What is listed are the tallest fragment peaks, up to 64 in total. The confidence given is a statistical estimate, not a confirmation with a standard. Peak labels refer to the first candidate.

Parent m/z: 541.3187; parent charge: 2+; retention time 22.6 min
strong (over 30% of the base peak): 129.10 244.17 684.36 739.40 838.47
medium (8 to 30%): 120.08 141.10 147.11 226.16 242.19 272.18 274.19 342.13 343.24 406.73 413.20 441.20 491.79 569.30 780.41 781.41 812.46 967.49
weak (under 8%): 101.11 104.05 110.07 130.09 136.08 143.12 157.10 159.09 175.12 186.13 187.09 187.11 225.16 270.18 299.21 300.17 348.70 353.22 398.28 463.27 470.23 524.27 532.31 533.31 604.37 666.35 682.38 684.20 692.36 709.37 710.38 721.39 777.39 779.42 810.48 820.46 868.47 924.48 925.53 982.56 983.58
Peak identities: 147.11 is y(1) | 244.17 is y(2) | 343.24 is y(3) | 684.36 is y(6) | 812.46 is y(7) | 406.73 is y(7)++ | 463.27 is y(8)++ | 982.56 is y(9) | 491.79 is y(9)++ | 157.10 is b(2) | 270.18 is b(3) | 398.28 is b(4) | 739.40 is b(7) | 838.47 is b(8) | 130.09 is y(1)-NH3 | 226.16 is y(2)-H2O | 569.30 is y(5)-H2O | 666.35 is y(6)-H2O | 721.39 is b(7)-H2O | 820.46 is b(8)-H2O | 129.10 is a(2) | 242.19 is a(3) | 810.48 is a(8) | 532.31 is prec-H2O++ | 299.21 is internal GLK | 342.13 is internal PED | 441.20 is internal PEDV | 470.23 is internal KPED | 101.11 is imm. K
Leading candidate: VGLKPEDVPK
Assignment confidence: confident, 99%
Mods: none
Elemental formula: C49H84N12O15
Theoretical neutral mass: 1080.6179 Da
Mass error: +4.6 ppm
Bond coverage: 7 of 9
Protein match: Sulfite reductase (NADPH) (DEACI_1836, A0A8S0VWS6)
Residues: 131-140
Species: Acididesulfobacillus acetoxydans
Measured neutral mass: 1080.623 Da
Cleavage: one end was not made by the enzyme
Stretches of unproven order: P5-D7

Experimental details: Source organism: Acididesulfobacillus acetoxydans. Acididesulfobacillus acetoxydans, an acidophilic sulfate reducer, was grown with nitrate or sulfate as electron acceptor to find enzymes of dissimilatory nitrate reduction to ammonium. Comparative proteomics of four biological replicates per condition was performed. Recorded for this sample: strain: DSM 29876; material: cells; medium: anoxic basal medium with glycerol and yeast extract; time: mid-exponential phase; treatment: nitrate as electron acceptor (20 mM nitrate). Digestion was done with trypsin. Peptides were fragmented with HCD and the spectra were recorded on Orbitrap Exploris 480.